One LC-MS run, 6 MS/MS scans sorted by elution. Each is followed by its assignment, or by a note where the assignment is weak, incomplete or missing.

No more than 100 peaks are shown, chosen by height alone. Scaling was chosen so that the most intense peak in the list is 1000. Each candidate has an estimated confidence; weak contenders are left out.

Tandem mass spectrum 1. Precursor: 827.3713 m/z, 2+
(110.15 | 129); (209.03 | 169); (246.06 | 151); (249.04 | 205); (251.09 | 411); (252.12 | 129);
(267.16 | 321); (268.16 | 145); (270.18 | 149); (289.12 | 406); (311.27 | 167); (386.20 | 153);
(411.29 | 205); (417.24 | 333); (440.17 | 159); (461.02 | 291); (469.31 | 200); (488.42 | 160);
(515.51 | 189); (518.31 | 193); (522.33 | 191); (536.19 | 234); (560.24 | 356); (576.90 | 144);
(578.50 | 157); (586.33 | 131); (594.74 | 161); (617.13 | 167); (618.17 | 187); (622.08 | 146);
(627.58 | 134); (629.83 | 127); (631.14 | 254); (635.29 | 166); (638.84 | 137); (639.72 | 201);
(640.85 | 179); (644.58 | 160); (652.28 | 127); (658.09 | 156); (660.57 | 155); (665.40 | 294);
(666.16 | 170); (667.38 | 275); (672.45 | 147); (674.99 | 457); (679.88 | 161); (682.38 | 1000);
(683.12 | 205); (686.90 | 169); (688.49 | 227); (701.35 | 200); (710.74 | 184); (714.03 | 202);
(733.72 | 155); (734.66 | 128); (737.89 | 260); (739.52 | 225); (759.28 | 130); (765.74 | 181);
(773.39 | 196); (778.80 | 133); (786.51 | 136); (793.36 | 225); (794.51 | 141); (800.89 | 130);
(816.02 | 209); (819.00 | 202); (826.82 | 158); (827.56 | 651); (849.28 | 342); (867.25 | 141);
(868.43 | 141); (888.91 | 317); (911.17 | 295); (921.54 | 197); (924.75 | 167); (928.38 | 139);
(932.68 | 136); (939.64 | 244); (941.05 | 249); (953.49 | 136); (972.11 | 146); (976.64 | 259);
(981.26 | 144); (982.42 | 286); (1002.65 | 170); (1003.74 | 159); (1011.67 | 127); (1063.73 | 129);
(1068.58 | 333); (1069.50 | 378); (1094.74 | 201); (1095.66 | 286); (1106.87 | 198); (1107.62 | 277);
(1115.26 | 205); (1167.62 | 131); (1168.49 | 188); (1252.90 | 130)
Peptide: ASEQAVEEQPQAHTE (confidence 98%)
Formula: C67H104N20O29
Precursor error: +0.1 ppm
Bond coverage: 7 of 14
Residues the ladder does not order: A1-A5, E8-Q9, Q11-A12, T14-E15
Annotation: 682.38 (y6+) | 674.99 (y12-H2O++) | 1069.50 (b10+) | 1068.58 (y9+) | 665.40 (y6-NH3+) | 939.64 (y8+) | 249.04 (y2+) | 469.31 (b5-H2O+) | 386.20 (y3+) | 270.18 (b3-H2O+) | 586.33 (b6+) | 1167.62 (y10+) | 110.15 (H immonium)

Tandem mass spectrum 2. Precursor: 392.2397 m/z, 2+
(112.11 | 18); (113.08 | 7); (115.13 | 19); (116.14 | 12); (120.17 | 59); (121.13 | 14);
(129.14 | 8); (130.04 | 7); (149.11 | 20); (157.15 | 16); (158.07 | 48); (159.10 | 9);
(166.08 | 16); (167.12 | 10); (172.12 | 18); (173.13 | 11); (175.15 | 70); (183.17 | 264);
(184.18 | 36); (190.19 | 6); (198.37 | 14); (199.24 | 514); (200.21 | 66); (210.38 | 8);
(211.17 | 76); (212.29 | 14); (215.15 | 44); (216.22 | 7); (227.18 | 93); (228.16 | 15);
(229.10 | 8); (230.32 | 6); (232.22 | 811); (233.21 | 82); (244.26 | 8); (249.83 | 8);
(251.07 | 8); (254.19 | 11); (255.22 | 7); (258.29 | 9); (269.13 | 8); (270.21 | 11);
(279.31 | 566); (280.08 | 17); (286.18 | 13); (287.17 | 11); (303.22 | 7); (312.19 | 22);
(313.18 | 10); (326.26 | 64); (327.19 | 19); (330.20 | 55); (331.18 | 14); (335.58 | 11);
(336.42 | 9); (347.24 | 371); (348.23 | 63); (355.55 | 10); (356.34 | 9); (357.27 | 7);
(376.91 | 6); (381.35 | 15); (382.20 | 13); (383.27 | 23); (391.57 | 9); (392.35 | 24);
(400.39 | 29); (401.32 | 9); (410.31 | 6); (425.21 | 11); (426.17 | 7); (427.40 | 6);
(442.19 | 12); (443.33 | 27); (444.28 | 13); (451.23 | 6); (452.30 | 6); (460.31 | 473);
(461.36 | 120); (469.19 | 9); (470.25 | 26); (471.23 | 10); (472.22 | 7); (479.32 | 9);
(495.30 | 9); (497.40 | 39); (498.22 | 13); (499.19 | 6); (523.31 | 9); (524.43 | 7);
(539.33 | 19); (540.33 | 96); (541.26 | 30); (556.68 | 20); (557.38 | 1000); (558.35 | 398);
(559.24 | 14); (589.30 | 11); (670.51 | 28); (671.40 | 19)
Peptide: ILPLDGR (confidence 99%)
Formula: C35H62N10O10
Precursor error: -0.2 ppm
Bond coverage: 6 of 6
Residues the ladder does not order: none
Annotation: 557.38 (y5+) | 232.22 (y2+) | 279.31 (y5++) | 199.24 (a2+) | 460.31 (y4+) | 558.35 (y5+ M+1) | 347.24 (y3+) | 461.36 (y4+ M+1) | 540.33 (y5-NH3+) | 227.18 (b2+) | 175.15 (y1+) | 330.20 (y3-NH3+) | 158.07 (y1-NH3+) | 215.15 (y2-NH3+) | 541.26 (y5-NH3+ M+1) | 670.51 (y6+) | 443.33 (y4-NH3+) | 383.27 (precursor-H2O++)

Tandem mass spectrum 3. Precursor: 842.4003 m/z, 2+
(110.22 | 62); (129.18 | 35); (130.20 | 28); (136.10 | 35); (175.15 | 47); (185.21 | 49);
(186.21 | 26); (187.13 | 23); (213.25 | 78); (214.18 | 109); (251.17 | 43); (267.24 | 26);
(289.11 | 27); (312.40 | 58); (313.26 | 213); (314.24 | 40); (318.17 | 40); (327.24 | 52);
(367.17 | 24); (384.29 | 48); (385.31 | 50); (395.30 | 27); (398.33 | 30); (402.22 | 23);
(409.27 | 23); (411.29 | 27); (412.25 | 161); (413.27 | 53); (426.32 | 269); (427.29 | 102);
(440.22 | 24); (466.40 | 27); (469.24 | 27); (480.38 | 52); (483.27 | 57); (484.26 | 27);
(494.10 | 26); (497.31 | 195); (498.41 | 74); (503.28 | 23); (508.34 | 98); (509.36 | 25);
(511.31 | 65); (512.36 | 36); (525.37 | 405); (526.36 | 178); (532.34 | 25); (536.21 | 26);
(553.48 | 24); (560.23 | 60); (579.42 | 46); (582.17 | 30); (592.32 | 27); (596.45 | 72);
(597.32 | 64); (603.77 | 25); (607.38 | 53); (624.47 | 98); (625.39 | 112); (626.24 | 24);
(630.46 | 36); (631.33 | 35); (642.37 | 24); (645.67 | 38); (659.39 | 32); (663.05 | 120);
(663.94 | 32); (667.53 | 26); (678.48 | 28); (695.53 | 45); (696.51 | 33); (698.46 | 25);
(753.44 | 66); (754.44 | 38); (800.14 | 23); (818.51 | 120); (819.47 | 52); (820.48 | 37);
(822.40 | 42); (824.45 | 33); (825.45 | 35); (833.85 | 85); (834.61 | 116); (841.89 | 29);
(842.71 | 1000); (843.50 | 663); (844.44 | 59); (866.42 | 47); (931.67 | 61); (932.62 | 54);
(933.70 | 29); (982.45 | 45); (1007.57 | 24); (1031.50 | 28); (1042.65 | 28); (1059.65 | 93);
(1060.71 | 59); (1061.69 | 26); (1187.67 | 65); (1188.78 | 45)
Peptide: [+27.9949]-EMAHQQIGMEVLNR (confidence 80%)
Annotation: 497.31 (b4+) | 663.05 (y11++) | 818.51 (y7+) | 625.39 (b5+) | 1059.65 (y9+) | 498.41 (b4+ M+1) | 753.44 (b6+) | 1187.67 (y10+) | 110.22 (H immonium) | 931.67 (y8+) | 1060.71 (y9+ M+1) | 607.38 (b5-H2O+) | 819.47 (y7+ M+1) | 385.31 (y3-NH3+) | 384.29 (y3-H2O+) | 175.15 (y1+) | 866.42 (b7+) | 1188.78 (y10+ M+1) | 754.44 (b6+ M+1) | 630.46 (y5+) | 1042.65 (y9-NH3+) | 469.24 (a4+) | 466.40 (y8++) | 626.24 (b5+ M+1) | 402.22 (y3+)

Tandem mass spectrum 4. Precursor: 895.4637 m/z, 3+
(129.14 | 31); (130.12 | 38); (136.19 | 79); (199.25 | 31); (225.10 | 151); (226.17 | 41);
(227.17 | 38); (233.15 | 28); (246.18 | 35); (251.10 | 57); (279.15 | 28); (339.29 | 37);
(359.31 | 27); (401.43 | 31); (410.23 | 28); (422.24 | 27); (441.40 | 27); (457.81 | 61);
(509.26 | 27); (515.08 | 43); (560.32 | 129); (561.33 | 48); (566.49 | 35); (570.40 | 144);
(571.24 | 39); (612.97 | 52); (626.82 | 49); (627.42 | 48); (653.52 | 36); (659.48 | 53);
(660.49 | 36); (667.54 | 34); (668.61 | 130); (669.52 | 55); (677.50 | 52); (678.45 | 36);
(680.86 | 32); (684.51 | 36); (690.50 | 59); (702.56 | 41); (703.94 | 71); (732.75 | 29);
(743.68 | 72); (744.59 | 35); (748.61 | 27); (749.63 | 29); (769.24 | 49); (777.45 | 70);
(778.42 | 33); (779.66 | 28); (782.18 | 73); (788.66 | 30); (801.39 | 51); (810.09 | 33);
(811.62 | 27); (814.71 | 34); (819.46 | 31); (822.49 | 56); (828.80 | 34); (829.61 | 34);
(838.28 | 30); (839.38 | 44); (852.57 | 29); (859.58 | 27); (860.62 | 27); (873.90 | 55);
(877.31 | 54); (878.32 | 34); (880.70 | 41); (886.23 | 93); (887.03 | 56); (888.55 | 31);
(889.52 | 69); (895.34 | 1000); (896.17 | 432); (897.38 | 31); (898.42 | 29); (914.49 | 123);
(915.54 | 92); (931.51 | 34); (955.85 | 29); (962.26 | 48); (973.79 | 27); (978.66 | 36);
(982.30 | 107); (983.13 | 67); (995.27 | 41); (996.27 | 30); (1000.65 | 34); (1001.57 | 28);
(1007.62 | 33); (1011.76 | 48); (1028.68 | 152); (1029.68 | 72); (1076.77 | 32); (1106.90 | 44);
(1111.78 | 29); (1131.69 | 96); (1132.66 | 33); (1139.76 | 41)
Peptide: SHPVDHQLPAGITAECPTQTEIVLK (confidence 90%)
Annotation: 1028.68 (y9+) | 225.10 (b2+) | 570.40 (b11++) | 914.49 (b8+) | 1131.69 (y10+) | 886.23 (y17++) | 915.54 (b8+ M+1) | 1029.68 (y9+ M+1) | 777.45 (b15++) | 889.52 (precursor-H2O+++) | 457.81 (b8++) | 677.50 (b13++) | 801.39 (b7+) | 626.82 (b12++) | 515.08 (y9++) | 1139.76 (b11+) | 702.56 (y6+) | 130.12 (y1-NH3+) | 684.51 (y6-H2O+) | 566.49 (y10++) | 931.51 (y8+) | 129.14 (y1-H2O+) | 401.43 (b7++) | 359.31 (y3+)

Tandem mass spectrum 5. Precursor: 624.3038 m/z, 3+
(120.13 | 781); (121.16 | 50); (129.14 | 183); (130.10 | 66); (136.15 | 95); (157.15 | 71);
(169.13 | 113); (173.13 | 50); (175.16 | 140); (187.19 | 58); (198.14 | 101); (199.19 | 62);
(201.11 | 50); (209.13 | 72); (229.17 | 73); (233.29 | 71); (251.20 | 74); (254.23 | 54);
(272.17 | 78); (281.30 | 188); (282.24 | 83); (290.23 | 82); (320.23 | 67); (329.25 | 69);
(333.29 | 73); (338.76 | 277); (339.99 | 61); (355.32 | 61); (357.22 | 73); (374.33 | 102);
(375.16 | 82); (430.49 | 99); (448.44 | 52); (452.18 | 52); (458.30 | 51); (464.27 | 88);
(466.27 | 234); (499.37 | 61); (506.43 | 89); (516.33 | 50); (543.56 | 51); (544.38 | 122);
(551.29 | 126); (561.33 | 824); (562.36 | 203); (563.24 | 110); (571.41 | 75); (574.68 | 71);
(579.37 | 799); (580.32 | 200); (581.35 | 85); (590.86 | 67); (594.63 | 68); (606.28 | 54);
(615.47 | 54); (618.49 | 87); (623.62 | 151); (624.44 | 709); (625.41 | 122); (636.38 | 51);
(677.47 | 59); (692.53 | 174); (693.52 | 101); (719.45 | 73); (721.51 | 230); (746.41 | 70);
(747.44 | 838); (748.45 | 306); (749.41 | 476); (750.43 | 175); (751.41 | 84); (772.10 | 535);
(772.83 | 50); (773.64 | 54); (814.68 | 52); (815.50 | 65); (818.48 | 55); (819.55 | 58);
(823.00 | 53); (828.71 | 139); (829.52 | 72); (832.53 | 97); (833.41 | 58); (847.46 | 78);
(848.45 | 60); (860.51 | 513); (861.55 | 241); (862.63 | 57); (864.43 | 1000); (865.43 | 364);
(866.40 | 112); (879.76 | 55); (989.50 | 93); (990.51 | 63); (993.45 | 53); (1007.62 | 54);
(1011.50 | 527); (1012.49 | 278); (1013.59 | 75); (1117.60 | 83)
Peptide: HAEQLPALFN[+0.9840]GMPMGTR (confidence 90%)
Formula: C81H127N23O24S2
Precursor error: +1.6 ppm
Bond coverage: 13 of 16
Residues the ladder does not order: H1-A2, E3-Q4, G15-T16
Annotation: 864.43 (y8+) | 747.44 (b7+) | 561.33 (y5+) | 579.37 (b5+) | 120.13 (F immonium) | 1011.50 (y9+) | 860.51 (b8+) | 749.41 (y7+) | 865.43 (y8+ M+1) | 748.45 (b7+ M+1) | 1012.49 (y9+ M+1) | 338.76 (b6++) | 861.55 (b8+ M+1) | 466.27 (b4+) | 580.32 (b5+ M+1) | 281.30 (y5++ or b5-H2O++) | 750.43 (y7+ M+1) | 692.53 (y6+) | 175.16 (y1+) | 544.38 (y5-NH3+) | 374.33 (b7++) | 693.52 (y6+ M+1) | 506.43 (y9++) | 464.27 (y4+) | 618.49 (precursor-H2O+++) | 290.23 (b5++) | 719.45 (a7+) | 333.29 (y3+) | 209.13 (b2+) | 157.15 (y1-H2O+) | 320.23 (b3-H2O+) | 1007.62 (b9+) | 993.45 (y9-H2O+)

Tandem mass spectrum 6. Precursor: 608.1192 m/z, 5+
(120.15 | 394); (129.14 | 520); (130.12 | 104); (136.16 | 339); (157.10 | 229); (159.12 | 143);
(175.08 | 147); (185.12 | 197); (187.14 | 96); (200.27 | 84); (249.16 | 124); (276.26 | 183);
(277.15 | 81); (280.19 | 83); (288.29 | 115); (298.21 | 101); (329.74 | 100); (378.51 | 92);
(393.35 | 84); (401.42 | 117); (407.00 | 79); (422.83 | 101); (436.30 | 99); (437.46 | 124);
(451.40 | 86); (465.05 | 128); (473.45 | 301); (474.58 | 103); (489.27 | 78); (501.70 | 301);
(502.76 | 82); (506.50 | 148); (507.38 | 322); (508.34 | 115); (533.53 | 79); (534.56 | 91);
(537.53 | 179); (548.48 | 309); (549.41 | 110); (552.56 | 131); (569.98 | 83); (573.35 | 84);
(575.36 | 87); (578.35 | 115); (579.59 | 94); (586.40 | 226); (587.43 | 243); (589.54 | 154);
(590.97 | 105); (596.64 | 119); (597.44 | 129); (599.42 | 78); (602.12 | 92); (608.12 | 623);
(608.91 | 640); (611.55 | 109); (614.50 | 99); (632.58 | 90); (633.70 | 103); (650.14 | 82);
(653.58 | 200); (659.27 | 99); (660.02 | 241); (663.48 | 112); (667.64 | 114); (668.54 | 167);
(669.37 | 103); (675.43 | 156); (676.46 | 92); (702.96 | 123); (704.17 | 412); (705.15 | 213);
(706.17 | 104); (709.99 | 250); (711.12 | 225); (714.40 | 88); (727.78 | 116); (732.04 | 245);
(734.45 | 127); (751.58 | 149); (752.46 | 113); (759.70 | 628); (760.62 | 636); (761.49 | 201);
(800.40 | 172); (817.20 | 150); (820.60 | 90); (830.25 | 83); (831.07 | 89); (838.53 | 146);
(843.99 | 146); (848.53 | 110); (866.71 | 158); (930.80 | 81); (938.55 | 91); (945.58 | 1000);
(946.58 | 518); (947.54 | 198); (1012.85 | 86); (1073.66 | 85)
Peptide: LAQQHIEGHYQVDPSLFKPNADFLLR (confidence 99%)
Formula: C139H210N38O39
Precursor error: -0.7 ppm
Bond coverage: 15 of 25
Residues the ladder does not order: L1-A2, Q3-H5, I6-Y10, P14-F17
Annotation: 945.58 (y8+) | 760.62 (b13++) | 759.70 (y13++) | 946.58 (y8+ M+1) | 120.15 (F immonium) | 136.16 (Y immonium) | 507.38 (b13+++) | 548.48 (y4+) | 473.45 (y8++) | 185.12 (b2+) | 866.71 (y15++) | 817.20 (y14++) | 175.08 (y1+) | 734.45 (y6+) | 702.96 (b12++) | 401.42 (y3+) | 578.35 (b5+) | 288.29 (y2+) | 663.48 (y5+) | 848.53 (y7+) | 549.41 (y4+ M+1) | 820.60 (b7+ or y21+++) | 1073.66 (y9+) | 930.80 (y16++)

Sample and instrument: Protease used: trypsin. Which instrument and fragmentation? Orbitrap Fusion and HCD. Fragment masses are of low resolution, good to about 0.5 m/z.